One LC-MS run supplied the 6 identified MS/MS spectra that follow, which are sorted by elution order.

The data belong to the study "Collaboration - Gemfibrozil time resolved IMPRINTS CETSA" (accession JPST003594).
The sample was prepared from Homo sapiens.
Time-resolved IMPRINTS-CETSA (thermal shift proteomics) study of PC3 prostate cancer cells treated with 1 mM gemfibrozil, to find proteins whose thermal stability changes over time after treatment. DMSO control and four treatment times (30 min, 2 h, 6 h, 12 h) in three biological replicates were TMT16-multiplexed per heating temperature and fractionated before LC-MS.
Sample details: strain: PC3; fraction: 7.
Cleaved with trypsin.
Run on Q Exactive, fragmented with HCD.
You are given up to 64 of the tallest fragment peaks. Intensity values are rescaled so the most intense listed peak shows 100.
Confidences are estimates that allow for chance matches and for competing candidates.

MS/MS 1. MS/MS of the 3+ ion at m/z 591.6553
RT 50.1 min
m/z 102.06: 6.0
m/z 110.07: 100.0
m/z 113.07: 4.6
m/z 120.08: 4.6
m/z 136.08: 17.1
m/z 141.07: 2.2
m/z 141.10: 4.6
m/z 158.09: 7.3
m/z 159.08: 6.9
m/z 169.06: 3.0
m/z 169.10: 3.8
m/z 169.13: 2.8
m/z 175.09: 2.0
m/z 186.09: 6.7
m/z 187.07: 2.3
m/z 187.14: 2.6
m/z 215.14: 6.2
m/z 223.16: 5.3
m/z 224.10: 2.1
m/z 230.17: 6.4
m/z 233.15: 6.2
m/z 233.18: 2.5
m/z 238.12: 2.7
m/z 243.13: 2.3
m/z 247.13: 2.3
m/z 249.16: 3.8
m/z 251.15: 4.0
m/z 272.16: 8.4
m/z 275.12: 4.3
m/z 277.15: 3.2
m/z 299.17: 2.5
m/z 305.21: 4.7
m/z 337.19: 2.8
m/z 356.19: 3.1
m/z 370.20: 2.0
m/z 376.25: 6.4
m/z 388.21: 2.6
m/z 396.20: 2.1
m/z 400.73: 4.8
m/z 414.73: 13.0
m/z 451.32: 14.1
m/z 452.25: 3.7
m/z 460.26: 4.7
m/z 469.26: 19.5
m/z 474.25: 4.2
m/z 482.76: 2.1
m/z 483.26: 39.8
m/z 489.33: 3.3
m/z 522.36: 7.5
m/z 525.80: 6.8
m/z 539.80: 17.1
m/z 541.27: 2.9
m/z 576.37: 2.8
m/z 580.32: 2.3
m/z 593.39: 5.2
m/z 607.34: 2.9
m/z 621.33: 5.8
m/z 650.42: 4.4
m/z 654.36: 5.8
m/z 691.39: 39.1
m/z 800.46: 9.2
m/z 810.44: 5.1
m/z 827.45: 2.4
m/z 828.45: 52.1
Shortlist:
1. (+304.21)-ALSDHHIYLEGTL (near certain, 99%)
Error: +0.6 ppm
Intensity explained: 72%
Specificity: one end was not made by the enzyme
Annotated peaks: 102.06 = imm E, 110.07 = imm H, 136.08 = imm Y, 141.07 = int GT-H2O, 159.08 = int GT, 169.06 = int EG-H2O, 187.07 = int EG, 215.14 = y2-H2O, 223.16 = int HI-CO, 233.15 = y2, 243.13 = int LE, 247.13 = int HH-CO, 249.16 = int IY-CO, 251.15 = int HI, 272.16 = y3-H2O, 275.12 = int HH, 277.15 = int IY, 305.21 = tag ion, 376.25 = b1, 388.21 = int HHI, 414.73 = b5^2, 474.25 = b6-H2O^2, 483.26 = b6^2, 489.33 = b2, 539.80 = b7^2, 576.37 = b3, 621.33 = b8^2, 691.39 = b4, 800.46 = a5, 810.44 = b5-H2O, 828.45 = b5

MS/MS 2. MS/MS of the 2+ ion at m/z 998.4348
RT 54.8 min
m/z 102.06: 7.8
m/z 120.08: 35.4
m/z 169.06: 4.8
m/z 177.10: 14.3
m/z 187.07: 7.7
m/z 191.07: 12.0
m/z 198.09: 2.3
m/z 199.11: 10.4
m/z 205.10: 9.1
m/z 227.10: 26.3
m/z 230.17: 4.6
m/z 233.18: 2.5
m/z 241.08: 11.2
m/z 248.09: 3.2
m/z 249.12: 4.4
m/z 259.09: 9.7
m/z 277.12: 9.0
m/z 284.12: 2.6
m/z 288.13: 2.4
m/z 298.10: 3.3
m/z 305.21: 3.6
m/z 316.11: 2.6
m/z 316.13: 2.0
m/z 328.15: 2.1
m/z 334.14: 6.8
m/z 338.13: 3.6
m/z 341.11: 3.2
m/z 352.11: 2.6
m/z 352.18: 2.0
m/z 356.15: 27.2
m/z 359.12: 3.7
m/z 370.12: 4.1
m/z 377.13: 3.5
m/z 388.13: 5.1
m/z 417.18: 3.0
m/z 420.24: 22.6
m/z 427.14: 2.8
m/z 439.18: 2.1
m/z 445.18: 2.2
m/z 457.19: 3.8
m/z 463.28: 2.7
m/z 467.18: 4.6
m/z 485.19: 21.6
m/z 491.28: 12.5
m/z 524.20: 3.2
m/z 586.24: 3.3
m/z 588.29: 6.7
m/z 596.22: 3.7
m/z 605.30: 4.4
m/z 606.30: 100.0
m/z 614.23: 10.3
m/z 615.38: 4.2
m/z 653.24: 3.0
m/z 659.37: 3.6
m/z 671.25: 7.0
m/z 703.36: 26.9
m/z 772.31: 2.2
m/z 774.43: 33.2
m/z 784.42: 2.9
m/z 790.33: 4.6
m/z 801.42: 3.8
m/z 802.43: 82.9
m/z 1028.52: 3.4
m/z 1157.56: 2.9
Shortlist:
1. (+304.21)-DADPVPEEEEGFEGGD (near certain, 99%)
Error: -0.2 ppm
Intensity explained: 88%
Specificity: one end was not made by the enzyme
Annotated peaks: 102.06 = imm E, 120.08 = imm F, 177.10 = int GF-CO, 187.07 = int AD, 191.07 = y2, 199.11 = int PE-CO, 205.10 = int GF, 227.10 = int PE, 241.08 = int EE-H2O, 248.09 = y3, 249.12 = int FE-CO, 259.09 = int EE, 277.12 = int FE, 284.12 = int ADP, 298.10 = int EEG-H2O, 305.21 = tag ion, 316.11 = int EEG, 316.13 = int EGF-H2O, 334.14 = int EGF, 338.13 = int PEE-H2O, 356.15 = int PEE, 359.12 = y4-H2O, 370.12 = int EEE-H2O, 377.13 = y4, 388.13 = int EEE, 420.24 = b1, 463.28 = a2, 485.19 = int PEEE, 491.28 = b2, 524.20 = y5, 588.29 = b3-H2O, 606.30 = b3, 614.23 = int PEEEE, 671.25 = int PEEEEG, 703.36 = b4, 774.43 = a5, 784.42 = b5-H2O, 802.43 = b5, 1028.52 = b7, 1157.56 = b8

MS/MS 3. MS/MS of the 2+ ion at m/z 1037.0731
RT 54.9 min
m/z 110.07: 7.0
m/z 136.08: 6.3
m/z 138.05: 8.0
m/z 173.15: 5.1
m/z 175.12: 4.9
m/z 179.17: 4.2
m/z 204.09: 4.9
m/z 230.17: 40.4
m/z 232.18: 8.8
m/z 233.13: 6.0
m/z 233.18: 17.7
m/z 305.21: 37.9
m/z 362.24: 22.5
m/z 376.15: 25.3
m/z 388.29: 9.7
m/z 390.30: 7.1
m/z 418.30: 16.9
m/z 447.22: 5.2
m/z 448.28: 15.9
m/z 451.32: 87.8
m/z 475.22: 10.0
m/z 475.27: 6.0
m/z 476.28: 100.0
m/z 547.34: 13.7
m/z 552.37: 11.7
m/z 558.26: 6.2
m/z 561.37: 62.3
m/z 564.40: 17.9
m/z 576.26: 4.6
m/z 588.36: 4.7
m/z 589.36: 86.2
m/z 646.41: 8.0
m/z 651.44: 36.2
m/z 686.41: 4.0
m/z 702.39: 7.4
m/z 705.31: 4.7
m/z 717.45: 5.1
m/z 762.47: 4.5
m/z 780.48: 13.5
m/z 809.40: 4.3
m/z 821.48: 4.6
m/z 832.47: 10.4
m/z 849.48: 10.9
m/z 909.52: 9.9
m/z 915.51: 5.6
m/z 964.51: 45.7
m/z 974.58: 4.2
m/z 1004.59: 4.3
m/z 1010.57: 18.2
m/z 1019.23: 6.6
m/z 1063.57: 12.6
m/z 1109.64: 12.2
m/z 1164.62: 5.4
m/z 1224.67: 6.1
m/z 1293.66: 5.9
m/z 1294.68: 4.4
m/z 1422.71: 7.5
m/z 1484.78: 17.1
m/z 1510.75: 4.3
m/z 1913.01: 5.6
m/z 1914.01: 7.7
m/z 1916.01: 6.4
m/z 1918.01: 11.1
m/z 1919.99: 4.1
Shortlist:
1. (+304.21)-GNLPYDVTEESIK(+304.21) (near certain, 99%)
Error: +1.4 ppm
Intensity explained: 71%
Specificity: one end was not made by the enzyme
Annotated peaks: 136.08 = imm Y, 305.21 = tag ion, 362.24 = b1, 376.15 = int PYD, 448.28 = a2, 451.32 = y1, 475.22 = int PYDV, 476.28 = b2, 561.37 = a3, 564.40 = y2, 576.26 = int PYDVT, 589.36 = b3, 651.44 = y3, 686.41 = b4, 705.31 = int PYDVTE, 762.47 = y4-H2O, 780.48 = y4, 821.48 = a5, 849.48 = b5, 909.52 = y5, 964.51 = b6, 1010.57 = y6, 1063.57 = b7, 1109.64 = y7, 1164.62 = b8, 1224.67 = y8, 1293.66 = b9, 1422.71 = b10, 1484.78 = y10

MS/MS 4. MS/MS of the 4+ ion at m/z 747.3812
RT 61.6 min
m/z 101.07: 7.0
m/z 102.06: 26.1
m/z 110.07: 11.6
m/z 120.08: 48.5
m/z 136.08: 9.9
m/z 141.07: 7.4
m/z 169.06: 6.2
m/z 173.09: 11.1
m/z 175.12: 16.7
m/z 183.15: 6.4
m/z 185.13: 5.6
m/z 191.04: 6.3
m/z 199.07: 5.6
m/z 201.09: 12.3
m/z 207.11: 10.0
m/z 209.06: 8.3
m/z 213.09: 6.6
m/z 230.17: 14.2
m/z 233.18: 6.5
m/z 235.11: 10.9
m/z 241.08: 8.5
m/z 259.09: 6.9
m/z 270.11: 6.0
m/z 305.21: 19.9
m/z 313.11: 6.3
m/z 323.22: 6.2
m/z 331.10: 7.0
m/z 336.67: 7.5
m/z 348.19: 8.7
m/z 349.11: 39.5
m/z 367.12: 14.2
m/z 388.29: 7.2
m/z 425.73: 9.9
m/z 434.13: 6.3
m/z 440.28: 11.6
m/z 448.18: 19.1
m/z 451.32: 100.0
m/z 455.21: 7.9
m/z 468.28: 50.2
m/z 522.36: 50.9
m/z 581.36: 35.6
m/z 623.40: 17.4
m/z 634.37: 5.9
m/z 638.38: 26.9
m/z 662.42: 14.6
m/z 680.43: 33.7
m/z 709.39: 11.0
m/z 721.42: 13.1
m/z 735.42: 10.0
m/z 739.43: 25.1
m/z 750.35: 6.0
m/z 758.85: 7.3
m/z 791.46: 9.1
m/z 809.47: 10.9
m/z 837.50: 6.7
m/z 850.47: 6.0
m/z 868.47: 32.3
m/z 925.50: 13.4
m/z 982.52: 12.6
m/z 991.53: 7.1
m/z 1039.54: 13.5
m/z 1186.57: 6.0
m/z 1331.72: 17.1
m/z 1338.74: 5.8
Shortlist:
1. (+304.21)-YIGTEGGGM(+15.99)DQSISFLAEEGTAK(+304.21) at M+1 (near certain, 99%)
Intensity explained: 69%
Annotated peaks: 101.07 = imm Q, 102.06 = imm E, 120.08 = imm F, 136.08 = imm Y, 173.09 = int TA, 185.13 = int LA, 201.09 = int AE, 207.11 = int SF-CO, 235.11 = int SF, 241.08 = int EE-H2O, 259.09 = int EE, 305.21 = tag ion, 348.19 = int ISF, 440.28 = a1, 451.32 = y1, 468.28 = b1, 522.36 = y2, 581.36 = b2, 623.40 = y3, 638.38 = b3, 662.42 = y4-H2O, 680.43 = y4, 721.42 = b4-H2O, 739.43 = b4, 791.46 = y5-H2O, 809.47 = y5, 850.47 = b5-H2O, 868.47 = b5, 925.50 = b6, 982.52 = b7, 991.53 = y7-H2O, 1039.54 = b8, 1186.57 = b9

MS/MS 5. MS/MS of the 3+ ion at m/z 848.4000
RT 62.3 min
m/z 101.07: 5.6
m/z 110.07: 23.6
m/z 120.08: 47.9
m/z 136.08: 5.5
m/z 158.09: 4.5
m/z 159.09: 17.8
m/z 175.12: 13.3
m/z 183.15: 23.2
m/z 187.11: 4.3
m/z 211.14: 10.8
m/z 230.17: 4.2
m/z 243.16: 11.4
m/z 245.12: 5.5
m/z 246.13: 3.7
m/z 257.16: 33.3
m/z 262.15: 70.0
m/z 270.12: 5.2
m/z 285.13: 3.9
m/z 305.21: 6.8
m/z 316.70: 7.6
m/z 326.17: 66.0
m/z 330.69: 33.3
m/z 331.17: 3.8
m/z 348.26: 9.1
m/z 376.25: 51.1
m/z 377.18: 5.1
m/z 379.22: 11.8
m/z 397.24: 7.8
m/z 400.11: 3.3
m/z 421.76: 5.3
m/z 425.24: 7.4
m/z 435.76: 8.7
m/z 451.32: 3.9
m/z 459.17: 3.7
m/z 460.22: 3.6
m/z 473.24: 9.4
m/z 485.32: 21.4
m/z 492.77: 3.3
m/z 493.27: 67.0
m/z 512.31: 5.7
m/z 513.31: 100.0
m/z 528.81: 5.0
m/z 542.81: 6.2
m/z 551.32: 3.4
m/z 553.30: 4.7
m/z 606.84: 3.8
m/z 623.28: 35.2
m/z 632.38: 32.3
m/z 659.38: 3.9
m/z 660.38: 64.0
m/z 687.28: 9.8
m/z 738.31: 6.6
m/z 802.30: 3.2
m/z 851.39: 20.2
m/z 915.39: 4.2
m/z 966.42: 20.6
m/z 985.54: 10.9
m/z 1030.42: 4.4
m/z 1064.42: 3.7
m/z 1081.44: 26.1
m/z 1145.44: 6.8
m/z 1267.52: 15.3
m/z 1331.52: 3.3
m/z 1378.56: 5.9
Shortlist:
1. (+304.21)-AHFPLDVQWN(+0.98)DLDYM(+15.99)DSR (near certain, 99%)
Error: +0.9 ppm
Intensity explained: 91%
Annotated peaks: 101.07 = imm Q, 110.07 = imm H, 120.08 = imm F, 136.08 = imm Y, 158.09 = y1-NH3, 159.09 = imm W, 175.12 = y1, 183.15 = int PL-CO, 211.14 = int PL, 245.12 = y2-NH3, 257.16 = b2^2, 262.15 = y2, 285.13 = int HF, 305.21 = tag ion, 326.17 = int PLD, 330.69 = b3^2, 348.26 = a1, 376.25 = b1, 377.18 = y3, 379.22 = b4^2, 425.24 = int PLDV, 435.76 = b5^2, 459.17 = int N(+0.98)DLD, 460.22 = y4-CH4SO, 473.24 = int FPLD, 485.32 = a2, 493.27 = b6^2, 513.31 = b2, 542.81 = b7^2, 553.30 = int PLDVQ, 606.84 = b8^2, 623.28 = y5-CH4SO, 632.38 = a3, 660.38 = b3, 687.28 = y5, 738.31 = y6-CH4SO, 802.30 = y6, 851.39 = y7-CH4SO, 915.39 = y7, 966.42 = y8-CH4SO, 985.54 = b6, 1030.42 = y8, 1081.44 = y9-CH4SO, 1145.44 = y9, 1267.52 = y10-CH4SO, 1331.52 = y10

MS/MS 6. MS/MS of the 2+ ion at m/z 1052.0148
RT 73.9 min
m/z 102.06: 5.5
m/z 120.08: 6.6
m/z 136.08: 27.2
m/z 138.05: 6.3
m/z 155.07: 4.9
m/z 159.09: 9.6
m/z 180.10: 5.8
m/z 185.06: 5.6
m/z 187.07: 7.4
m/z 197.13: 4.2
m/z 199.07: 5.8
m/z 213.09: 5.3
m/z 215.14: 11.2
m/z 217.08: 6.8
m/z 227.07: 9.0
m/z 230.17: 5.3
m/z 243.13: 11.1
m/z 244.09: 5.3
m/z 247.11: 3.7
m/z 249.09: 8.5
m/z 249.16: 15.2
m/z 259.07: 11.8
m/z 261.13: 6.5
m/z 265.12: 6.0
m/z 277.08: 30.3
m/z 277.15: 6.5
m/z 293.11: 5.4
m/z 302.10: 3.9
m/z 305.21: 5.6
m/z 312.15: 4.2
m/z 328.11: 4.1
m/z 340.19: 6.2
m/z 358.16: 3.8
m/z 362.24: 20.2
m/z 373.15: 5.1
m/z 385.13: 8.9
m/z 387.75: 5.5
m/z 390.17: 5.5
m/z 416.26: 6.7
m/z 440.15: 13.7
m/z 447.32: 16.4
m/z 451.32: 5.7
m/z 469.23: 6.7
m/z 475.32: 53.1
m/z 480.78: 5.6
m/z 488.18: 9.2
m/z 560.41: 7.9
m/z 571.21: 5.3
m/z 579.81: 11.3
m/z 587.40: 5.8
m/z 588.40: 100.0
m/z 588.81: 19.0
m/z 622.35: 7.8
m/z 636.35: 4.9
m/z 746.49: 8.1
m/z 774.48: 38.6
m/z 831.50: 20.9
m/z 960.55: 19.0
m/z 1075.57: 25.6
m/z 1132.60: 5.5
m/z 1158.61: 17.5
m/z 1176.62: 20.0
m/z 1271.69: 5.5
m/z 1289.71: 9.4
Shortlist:
1. (+304.21)-GIIWGEDTLM(+15.99)EYLEN (near certain, 99%)
Error: -2.5 ppm
Intensity explained: 78%
Specificity: one end was not made by the enzyme
Annotated peaks: 102.06 = imm E, 136.08 = imm Y, 159.09 = imm W, 187.07 = int GE, 197.13 = int TL-H2O, 199.07 = int DT-H2O, 215.14 = int TL, 217.08 = int DT, 243.13 = int LE, 244.09 = y2-H2O, 249.09 = int M(+15.99)E-CO, 249.16 = int YL-CO, 259.07 = int M(+15.99)E-H2O, 261.13 = int LM(+15.99), 265.12 = int EY-CO, 277.08 = int M(+15.99)E, 277.15 = int YL, 293.11 = int EY, 302.10 = int GED, 305.21 = tag ion, 358.16 = y3-NH3, 362.24 = b1, 373.15 = int WGE, 390.17 = int LM(+15.99)E, 440.15 = int M(+15.99)EY, 447.32 = a2, 475.32 = b2, 488.18 = int WGED, 560.41 = a3, 588.40 = b3, 746.49 = a4, 774.48 = b4, 831.50 = b5, 960.55 = b6, 1075.57 = b7, 1158.61 = b8-H2O, 1176.62 = b8, 1271.69 = b9-H2O, 1289.71 = b9